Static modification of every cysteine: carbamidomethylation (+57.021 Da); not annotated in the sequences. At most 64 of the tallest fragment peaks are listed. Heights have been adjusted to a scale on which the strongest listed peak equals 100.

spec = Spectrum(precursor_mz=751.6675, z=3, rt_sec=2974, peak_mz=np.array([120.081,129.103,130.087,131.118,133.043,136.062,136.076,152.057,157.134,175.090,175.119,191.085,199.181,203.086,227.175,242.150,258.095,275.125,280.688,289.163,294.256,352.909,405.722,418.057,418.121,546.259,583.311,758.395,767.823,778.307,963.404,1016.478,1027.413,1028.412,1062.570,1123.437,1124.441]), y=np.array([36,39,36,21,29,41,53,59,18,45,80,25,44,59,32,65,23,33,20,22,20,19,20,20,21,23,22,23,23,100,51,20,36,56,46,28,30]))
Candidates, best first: {"GALLHHEAMQHSYPCCWR": "probable"}
Chemical formula: C97H141N31O26S3
Peak annotations: 778.307 y5, 175.119 y1, 242.150 b3, 1028.412 y7, 136.076 immonium Y, 133.043 immonium C(cam), 758.395 b7, 418.121 internal PCC

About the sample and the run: The study's record names Candida albicans and Proteus mirabilis HI4320. Proteins were digested with trypsin. The peptides were measured on Q Exactive HF.